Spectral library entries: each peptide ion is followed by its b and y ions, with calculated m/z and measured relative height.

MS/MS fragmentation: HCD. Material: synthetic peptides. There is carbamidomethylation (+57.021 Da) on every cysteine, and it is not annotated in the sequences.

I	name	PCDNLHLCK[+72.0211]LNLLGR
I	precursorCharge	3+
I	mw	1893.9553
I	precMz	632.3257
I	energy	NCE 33
#质荷比	相对强度	归属
175.119	77	y1
232.140	37	y2
345.224	34	y3
458.309	34	y4
572.352	100	y5
685.436	73	y6
719.334	10	b11^2+
761.930	5	y12^2+
885.552	87	y7

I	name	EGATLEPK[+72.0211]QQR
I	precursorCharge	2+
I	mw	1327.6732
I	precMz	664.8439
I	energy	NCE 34
#质荷比	相对强度	归属
175.119	100	y1
187.071	3	b2
258.108	5	b3
303.178	19	y2
431.236	19	y3
472.240	3	b5
631.352	43	y4
970.532	3	y7

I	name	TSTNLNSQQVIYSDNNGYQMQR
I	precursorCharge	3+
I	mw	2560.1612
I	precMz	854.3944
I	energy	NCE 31
#质荷比	相对强度	归属
175.119	89	y1
189.087	27	b2
290.135	4	b3
303.178	47	y2
363.174	5	y5^2+
391.684	1	y6^2+
404.178	22	b4
434.218	79	y3
448.706	7	y7^2+
505.727	6	y8^2+
517.262	33	b5
562.277	75	y4
631.305	21	b6
688.288	4	y11^2+
718.337	12	b7
725.340	34	y5
782.361	100	y6
794.365	14	y13^2+
858.394	1	y14^2+
896.404	35	y7
974.454	32	b9
1010.447	59	y8
1022.961	4	y17^2+
1073.522	30	b10
1125.474	24	y9
1136.524	3	y19^2+
1186.606	18	b11
1212.506	79	y10
1349.670	1	b12
1375.570	85	y11
1488.654	38	y12
1587.722	8	y13
1715.781	1	y14

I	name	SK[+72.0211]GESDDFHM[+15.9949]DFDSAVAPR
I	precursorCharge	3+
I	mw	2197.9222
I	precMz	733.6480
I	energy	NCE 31
#质荷比	相对强度	归属
173.092	7	b3^2+
175.119	27	y1
272.172	100	y2
288.155	24	b2
343.209	6	y3
345.177	8	b3
442.277	26	y4
513.314	1	y5
561.251	3	b5
600.346	6	y6
631.285	7	y11^2+
704.819	9	y12^2+
715.373	1	y7
762.333	1	y13^2+
862.442	4	y8
863.362	1	y15^2+
928.868	3	b16^2+
956.394	18	y17^2+
1124.504	9	y10

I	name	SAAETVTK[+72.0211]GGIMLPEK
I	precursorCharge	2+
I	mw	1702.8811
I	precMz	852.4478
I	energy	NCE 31
#质荷比	相对强度	归属
147.113	35	y1
159.076	31	b2
230.114	28	b3
276.155	24	y2
373.208	100	y3
460.204	14	b5
486.292	20	y4
617.333	3	y5
666.347	14	b13^2+
673.373	6	y12^2+
787.438	30	y7
844.460	37	y8
917.457	7	b9
1044.576	18	y9
1145.623	14	y10
1244.692	15	y11
1331.688	6	b13
1474.782	3	y13
1545.819	2	y14

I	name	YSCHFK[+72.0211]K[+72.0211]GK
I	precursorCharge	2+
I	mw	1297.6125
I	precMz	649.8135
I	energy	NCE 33
#质荷比	相对强度	归属
147.113	30	y1
204.134	59	y2
251.103	11	b2
404.250	71	y3
444.751	71	y6^2+
604.366	63	y4
751.435	100	y5
888.494	81	y6
1152.514	15	b8

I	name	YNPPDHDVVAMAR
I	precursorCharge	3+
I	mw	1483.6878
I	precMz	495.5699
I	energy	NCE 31
#质荷比	相对强度	归属
175.119	26	y1
224.620	1	y4^2+
246.156	7	y2
274.155	1	y5^2+
278.114	27	b2
362.656	1	b6^2+
377.197	8	y3
381.202	1	y7^2+
448.234	21	y4
449.732	11	y8^2+
507.245	9	y9^2+
547.302	25	y5
555.772	31	y10^2+
604.298	100	y11^2+
620.277	1	b11^2+
646.370	12	y6
761.397	12	y7
839.332	1	b7
898.456	10	y8
1013.483	7	y9
1110.536	8	y10

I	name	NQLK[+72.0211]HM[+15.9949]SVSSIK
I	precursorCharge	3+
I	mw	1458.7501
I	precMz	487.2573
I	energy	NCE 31
#质荷比	相对强度	归属
147.113	27	y1
243.109	4	b2
260.197	100	y2
347.229	10	y3
356.193	3	b3
384.202	1	y7^2+
420.705	1	b6^2+
434.261	4	y4
452.731	4	y8^2+
464.221	4	b7^2+
533.329	2	y5
552.790	6	y9^2+
556.309	1	b4
609.332	7	y10^2+
620.361	1	y6
673.361	1	y11^2+
767.397	2	y7
904.456	2	y8
927.435	1	b7

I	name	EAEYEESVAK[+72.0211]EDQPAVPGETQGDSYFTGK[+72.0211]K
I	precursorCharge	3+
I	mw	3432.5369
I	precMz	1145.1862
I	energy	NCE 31
#质荷比	相对强度	归属
147.113	8	y1
201.087	1	b2
330.130	19	b3
347.229	5	y2
404.250	4	y3
493.193	1	b4
505.298	10	y4
622.235	3	b5
652.366	10	y5
751.278	1	b6
790.834	6	b13^2+
793.870	100	y14^2+
838.310	1	b7
843.404	3	y15^2+
902.462	3	y7
924.413	1	b16^2+
937.379	15	b8
1001.450	7	b18^2+
1008.416	9	b9
1017.489	8	y8
1074.510	8	y9
1180.524	1	b21^2+
1202.569	1	y10
1208.532	5	b10
1213.572	1	y21^2+
1303.616	8	y11
1337.574	2	b11
1452.601	2	b12
1489.681	1	y13
1580.660	5	b13
1586.733	46	y14

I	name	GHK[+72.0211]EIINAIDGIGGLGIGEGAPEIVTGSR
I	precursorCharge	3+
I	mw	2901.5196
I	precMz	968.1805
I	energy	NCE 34
#质荷比	相对强度	归属
175.119	34	y1
195.088	12	b2
262.151	5	y2
319.169	8	b5^2+
319.172	8	y3
395.204	16	b3
420.220	21	y4
468.251	8	b8^2+
519.289	16	y5
524.246	25	b4
632.373	21	y6
637.330	17	b5
750.414	21	b6
858.468	89	y8
864.457	9	b7
929.505	15	y9
935.495	25	b8
986.527	49	y10
987.518	23	b20^2+
1048.579	12	b9
1115.569	9	y11
1163.605	7	b10
1172.591	100	y12
1220.627	26	b11
1285.675	15	y13
1333.711	8	b12
1342.696	44	y14
1569.823	13	y17